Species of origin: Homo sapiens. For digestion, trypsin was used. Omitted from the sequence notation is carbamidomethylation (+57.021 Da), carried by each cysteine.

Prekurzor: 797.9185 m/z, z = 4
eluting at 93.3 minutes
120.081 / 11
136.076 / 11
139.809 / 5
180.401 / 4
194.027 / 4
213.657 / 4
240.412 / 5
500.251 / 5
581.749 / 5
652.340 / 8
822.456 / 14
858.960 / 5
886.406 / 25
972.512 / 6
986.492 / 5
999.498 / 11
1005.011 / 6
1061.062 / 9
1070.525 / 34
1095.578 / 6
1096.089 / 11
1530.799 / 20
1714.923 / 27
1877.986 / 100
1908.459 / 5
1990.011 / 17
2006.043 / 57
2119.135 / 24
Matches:
#1 HLSTGTMTGLAIQYALNIAFSEAEGARPLR - 0.90
Formula: C140H226N40O43S; Precursor error: +0.0 ppm; Intensity explained: 82%; Cleavages seen: 9 of 29; Protein match: Matrilin-2 (MATN2, O00339); Protein positions: 129-158
Identified fragments: 652.340: y12++; 1530.799: y14; 822.456: y15++; 1714.923: y16; 1877.986: y17; 2006.043: y18; 2119.135: y19; 1095.578: y20++; 886.406: b9; 999.498: b10; 500.251: b10++; 1070.525: b11; 120.081: immonium F; 136.076: immonium Y; 1096.089: y20++ 13C